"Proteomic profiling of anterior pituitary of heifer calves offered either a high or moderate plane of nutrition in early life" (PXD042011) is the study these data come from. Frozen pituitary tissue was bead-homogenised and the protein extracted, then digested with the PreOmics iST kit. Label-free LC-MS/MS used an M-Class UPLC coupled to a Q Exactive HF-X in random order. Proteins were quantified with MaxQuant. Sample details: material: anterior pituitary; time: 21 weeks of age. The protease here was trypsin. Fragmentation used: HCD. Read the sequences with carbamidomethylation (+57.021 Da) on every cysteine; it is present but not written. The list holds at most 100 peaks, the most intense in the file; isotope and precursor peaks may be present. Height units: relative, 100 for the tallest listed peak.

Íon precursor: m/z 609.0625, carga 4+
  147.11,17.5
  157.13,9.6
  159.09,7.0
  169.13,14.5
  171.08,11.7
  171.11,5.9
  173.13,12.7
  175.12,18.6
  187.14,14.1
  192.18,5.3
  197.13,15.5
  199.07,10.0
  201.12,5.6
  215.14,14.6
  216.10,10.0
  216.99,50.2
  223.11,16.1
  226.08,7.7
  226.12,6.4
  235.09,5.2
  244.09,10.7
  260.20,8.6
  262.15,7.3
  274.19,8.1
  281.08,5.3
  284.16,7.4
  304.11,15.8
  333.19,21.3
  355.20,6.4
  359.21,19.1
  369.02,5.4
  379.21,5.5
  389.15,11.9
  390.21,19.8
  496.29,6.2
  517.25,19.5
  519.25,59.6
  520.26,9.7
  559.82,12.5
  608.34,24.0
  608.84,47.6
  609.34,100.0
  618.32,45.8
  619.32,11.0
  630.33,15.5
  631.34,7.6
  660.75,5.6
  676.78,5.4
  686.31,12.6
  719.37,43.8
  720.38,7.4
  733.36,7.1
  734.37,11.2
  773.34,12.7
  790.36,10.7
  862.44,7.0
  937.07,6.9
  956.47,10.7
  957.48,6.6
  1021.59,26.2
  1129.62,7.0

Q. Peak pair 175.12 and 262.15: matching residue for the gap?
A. Measured gap 87.03 versus residue mass 87.03: a match to serine (S).

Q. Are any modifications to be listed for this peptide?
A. No, there is none to report.

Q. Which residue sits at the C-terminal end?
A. R (arginine).

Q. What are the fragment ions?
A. 175.12 [y1], 262.15 [y2], 390.21 [y3], 519.25 [y4], 618.32 [y5], 719.37 [y6], 1129.62 [y10], 517.25 [b4], 630.33 [b5], 790.36 [b6], 773.34 [b6-17], 389.15 [CEV internal], 520.26 [y4 isotope], 619.32 [y5 isotope], 720.38 [y6 isotope]

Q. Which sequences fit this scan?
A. KCEVLCGQSNKPVTLTVEQSR
Match confidence: confident

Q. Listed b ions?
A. b4, b5 and b6.

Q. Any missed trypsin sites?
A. Count: 1. Location: after K1.